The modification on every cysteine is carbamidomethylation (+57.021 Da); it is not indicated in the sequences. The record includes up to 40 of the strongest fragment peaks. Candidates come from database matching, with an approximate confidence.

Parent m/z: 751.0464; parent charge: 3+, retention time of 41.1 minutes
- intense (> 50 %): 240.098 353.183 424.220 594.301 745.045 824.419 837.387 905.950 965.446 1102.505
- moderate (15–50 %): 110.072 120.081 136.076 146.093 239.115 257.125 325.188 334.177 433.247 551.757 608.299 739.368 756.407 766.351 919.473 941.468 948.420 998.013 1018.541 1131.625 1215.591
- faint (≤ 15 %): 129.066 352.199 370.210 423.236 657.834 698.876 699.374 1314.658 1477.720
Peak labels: y5 at 594.301; y7 +GN[+0.9840] at 766.351; y8 +A at 837.387; y9 +Q at 965.446; y10 +H at 1102.505; y10^2+ at 551.757; y11 +I at 1215.591; y11^2+ at 608.299; y12 +V at 1314.658; y12^2+ at 657.834; y13 +Y at 1477.720; y13^2+ at 739.368; y15^2+ +GI at 824.419; y16^2+ +Y at 905.950; y17^2+ +A at 941.468; y18^2+ +L at 998.013; b2 +QQ at 257.125; b3 +L at 370.210; y9-NH3 at 948.420; b2-H2O at 239.115; b2-NH3 at 240.098; b3-H2O at 352.199; b3-NH3 at 353.183; b4-H2O at 423.236; b4-NH3 at 424.220; b7-H2O at 756.407; b8-H2O at 919.473; b9-H2O at 1018.541; b10-H2O at 1131.625; b12-H2O^2+ at 698.876; prec-H2O^3+ at 745.045; int AG at 129.066; int YGI at 334.177; int GIYV at 433.247; imm(H) at 110.072; imm(F) at 120.081; imm(Y) at 136.076; b12-H2O^2+ isotope at 699.374
Hits:
1. QQLAYGIYVIHQAGN[+0.9840]GTFNR, very high, 99%
Molecular formula: C101H151N29O30
Intensity explained: 97%
Protein: Beta-1,4-galactosyltransferase 3 (B4GALT3, O60512)
Residues: 152-171
Protein's organism: Homo sapiens
Observed mass: 2250.117 Da
Order not fixed by the main ion series: G6-I7, G14-N15, G16-R20

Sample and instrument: The sample originates from Homo sapiens. Proteins were digested with trypsin. Ion dissociation was performed by HCD.